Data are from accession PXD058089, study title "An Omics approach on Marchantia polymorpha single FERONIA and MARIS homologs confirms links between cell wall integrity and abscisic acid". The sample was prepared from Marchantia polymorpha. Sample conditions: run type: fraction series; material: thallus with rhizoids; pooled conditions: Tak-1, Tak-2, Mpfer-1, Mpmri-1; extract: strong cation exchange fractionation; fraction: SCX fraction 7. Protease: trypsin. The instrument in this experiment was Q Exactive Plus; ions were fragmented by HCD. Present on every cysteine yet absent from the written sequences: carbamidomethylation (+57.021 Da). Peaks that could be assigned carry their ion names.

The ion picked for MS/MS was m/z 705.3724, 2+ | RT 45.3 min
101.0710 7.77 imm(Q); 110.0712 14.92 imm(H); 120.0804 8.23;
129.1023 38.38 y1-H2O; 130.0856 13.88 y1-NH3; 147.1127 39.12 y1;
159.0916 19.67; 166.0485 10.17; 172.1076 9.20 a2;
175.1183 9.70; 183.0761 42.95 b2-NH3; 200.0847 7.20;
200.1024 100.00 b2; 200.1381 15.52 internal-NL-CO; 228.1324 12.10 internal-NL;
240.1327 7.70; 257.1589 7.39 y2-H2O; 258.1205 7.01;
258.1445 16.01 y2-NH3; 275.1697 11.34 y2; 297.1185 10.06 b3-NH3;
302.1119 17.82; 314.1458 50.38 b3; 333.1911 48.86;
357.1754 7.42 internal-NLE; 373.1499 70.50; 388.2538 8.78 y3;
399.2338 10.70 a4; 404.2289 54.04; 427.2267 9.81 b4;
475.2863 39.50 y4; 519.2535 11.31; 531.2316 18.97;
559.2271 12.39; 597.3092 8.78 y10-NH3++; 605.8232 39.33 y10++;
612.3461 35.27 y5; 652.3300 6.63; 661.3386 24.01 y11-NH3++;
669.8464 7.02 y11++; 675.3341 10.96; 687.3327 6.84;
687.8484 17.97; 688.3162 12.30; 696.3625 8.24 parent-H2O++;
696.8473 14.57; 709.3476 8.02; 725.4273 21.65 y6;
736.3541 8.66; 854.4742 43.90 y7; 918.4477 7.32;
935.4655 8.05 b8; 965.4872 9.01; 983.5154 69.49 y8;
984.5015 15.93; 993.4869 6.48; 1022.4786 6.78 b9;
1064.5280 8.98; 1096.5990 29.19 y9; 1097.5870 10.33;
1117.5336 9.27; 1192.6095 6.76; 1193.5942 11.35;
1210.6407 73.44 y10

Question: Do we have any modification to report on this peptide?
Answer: None to report.

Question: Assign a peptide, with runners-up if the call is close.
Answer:
1. AQNLEELHSLQK (confident)